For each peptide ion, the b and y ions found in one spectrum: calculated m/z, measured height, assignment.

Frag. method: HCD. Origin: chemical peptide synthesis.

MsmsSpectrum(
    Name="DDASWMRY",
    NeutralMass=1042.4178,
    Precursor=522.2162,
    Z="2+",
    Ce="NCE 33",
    ms2=[
    (182.081, 999, "y1"),
    (231.061, 569, "b2"),
    (302.098, 130, "b3"),
    (338.182, 120, "y2"),
    (389.130, 40, "b4"),
    (469.223, 280, "y3"),
    (655.302, 519, "y4"),
    (742.334, 759, "y5"),
    (813.371, 430, "y6")
]
)

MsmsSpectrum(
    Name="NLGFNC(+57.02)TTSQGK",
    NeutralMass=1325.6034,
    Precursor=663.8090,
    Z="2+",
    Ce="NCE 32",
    ms2=[
    (147.113, 210, "y1"),
    (204.134, 290, "y2"),
    (228.134, 999, "b2"),
    (285.156, 300, "b3"),
    (419.225, 90, "y4"),
    (520.273, 130, "y5"),
    (550.245, 50, "y10^2+"),
    (621.320, 140, "y6"),
    (781.351, 180, "y7"),
    (895.394, 260, "y8"),
    (1042.462, 150, "y9"),
    (1099.484, 470, "y10")
]
)

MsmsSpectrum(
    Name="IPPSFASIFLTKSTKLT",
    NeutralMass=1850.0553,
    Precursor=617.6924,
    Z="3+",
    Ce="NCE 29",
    ms2=[
    (120.066, 45, "y1"),
    (211.144, 409, "b2"),
    (233.150, 68, "y2"),
    (361.245, 45, "y3"),
    (389.737, 23, "y7^2+"),
    (446.279, 23, "y8^2+"),
    (519.813, 23, "y9^2+"),
    (549.324, 91, "y5"),
    (655.390, 23, "y12^2+"),
    (677.419, 68, "y6"),
    (700.366, 91, "b7"),
    (728.924, 68, "y13^2+"),
    (772.440, 91, "y14^2+"),
    (778.467, 136, "y7"),
    (809.964, 114, "b15^2+"),
    (820.967, 999, "y15^2+"),
    (869.493, 136, "y16^2+"),
    (891.551, 68, "y8"),
    (960.519, 45, "b9"),
    (1038.619, 114, "y9"),
    (1151.703, 23, "y10"),
    (1238.735, 45, "y11"),
    (1309.773, 23, "y12")
]
)

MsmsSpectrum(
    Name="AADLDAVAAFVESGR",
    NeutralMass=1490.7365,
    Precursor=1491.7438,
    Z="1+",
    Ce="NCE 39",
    ms2=[
    (143.081, 130, "b2"),
    (175.119, 420, "y1"),
    (232.140, 120, "y2"),
    (258.108, 500, "b3"),
    (319.172, 609, "y3"),
    (371.193, 160, "b4"),
    (448.215, 120, "y4"),
    (486.219, 460, "b5"),
    (547.283, 120, "y5"),
    (557.257, 480, "b6"),
    (656.325, 250, "b7"),
    (694.352, 130, "y6"),
    (727.362, 150, "b8"),
    (765.389, 130, "y7"),
    (798.399, 70, "b9"),
    (836.426, 140, "y8"),
    (935.495, 70, "y9"),
    (945.468, 20, "b10"),
    (1006.532, 999, "y10"),
    (1121.559, 50, "y11"),
    (1234.643, 370, "y12"),
    (1349.670, 40, "y13")
]
)

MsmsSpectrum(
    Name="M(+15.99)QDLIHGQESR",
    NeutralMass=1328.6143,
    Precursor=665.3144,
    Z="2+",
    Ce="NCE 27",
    ms2=[
    (262.151, 307, "y2"),
    (276.101, 154, "b2"),
    (391.128, 307, "b3"),
    (504.212, 384, "b4"),
    (527.767, 77, "y9^2+"),
    (576.274, 615, "y5"),
    (617.296, 154, "b5"),
    (713.333, 999, "y6"),
    (754.355, 230, "b6"),
    (826.417, 307, "y7"),
    (939.501, 154, "y8"),
    (1054.528, 230, "y9"),
    (1068.478, 77, "b9")
]
)

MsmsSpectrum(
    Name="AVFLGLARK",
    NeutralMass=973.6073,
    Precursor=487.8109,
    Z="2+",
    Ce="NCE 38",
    ms2=[
    (147.113, 30, "y1"),
    (171.113, 350, "b2"),
    (303.214, 20, "y2"),
    (318.181, 200, "b3"),
    (329.224, 70, "y6^2+"),
    (374.251, 80, "y3"),
    (402.758, 50, "y7^2+"),
    (487.335, 90, "y4"),
    (544.357, 999, "y5"),
    (657.441, 529, "y6"),
    (804.509, 519, "y7")
]
)